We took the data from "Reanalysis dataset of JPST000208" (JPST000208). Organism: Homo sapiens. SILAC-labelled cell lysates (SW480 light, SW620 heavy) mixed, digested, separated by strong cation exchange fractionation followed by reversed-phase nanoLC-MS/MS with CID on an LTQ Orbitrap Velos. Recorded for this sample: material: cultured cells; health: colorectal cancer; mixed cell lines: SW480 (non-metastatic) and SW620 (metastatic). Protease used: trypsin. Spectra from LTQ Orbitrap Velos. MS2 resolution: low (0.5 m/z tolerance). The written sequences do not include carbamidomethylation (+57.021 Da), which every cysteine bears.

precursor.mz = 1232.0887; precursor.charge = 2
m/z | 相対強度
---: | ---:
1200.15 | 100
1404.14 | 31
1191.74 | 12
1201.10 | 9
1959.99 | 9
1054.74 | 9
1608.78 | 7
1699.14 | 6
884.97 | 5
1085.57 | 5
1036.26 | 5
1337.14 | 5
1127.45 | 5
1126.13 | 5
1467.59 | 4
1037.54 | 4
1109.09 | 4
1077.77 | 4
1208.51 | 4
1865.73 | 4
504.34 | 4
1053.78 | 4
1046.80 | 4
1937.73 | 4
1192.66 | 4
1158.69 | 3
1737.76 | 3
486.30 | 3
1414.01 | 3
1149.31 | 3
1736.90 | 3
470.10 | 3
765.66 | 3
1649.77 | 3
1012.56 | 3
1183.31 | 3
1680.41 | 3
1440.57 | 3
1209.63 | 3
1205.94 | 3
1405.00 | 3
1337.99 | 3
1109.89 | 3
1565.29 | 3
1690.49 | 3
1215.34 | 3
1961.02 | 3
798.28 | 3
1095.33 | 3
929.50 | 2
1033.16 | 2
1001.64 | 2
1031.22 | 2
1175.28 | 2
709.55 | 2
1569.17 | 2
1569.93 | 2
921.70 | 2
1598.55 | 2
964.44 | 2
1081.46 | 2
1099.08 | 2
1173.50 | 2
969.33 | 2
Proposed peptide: VEQLGAEGNVEESQKVM[Oxidation]DEVEK [firm, 99%]
PTMs: oxidation on M17
Elemental formula: C101H167N27O42S
Monoisotopic mass: 2462.1483 Da
Precursor mass error: +5.9 ppm
Bonds covered: 6 of 21
From protein: Putative RNA-binding protein Luc7-like 2 (LUC7L2, Q9Y383)
Location: 140-161
Species: Homo sapiens
Observed mass: 2462.163 Da
Order taken from the database: V1-L4, G5-A6, G8-E12, S13-K15, V16-D18, E19-K22
Fragment assignments: 1191.74 y10-17; 1959.99 b18; 1208.51 y10; 1865.73 y16; 504.34 y4; 1192.66 y10-17 iso1; 1737.76 y15 iso1; 486.30 y4-18; 1736.90 y15; 470.10 b4; 1209.63 y10 iso1; 1961.02 b18 iso1; 1598.55 b15